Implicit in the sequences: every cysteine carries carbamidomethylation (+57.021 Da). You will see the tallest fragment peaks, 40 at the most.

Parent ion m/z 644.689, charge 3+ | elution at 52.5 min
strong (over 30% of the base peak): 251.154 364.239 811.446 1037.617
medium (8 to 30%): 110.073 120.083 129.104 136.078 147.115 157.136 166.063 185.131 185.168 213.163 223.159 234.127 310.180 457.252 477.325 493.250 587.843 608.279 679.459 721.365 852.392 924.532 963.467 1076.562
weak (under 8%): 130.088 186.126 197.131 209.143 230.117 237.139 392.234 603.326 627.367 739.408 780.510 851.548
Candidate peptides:
  ALGKPVITATQMLDSMQK (confidence 99%)
Molecular formula: C83H146N22O26S2
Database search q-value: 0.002
From protein: Pyruvate kinase (pyk, A0A2R8A0K1)
Precursor neutral mass: 1931.045 Da
Order not shown by the fragments: A1-L2, G3-I7, T10-M12, S15-Q17
Assignments:
147.115 y1
493.250 y4
608.279 y5
721.365 y6
185.131 b2
679.459 b7
780.510 b8
851.548 b9
129.104 y1-H2O
130.088 y1-NH3
157.136 a2

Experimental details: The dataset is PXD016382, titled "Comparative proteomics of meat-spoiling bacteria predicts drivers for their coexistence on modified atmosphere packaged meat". The sample: material: bacterial cells; medium: meat simulation medium; time: exponential growth phase. Digestion: trypsin. Precursors were fragmented using HCD; instrument: Q Exactive HF-X.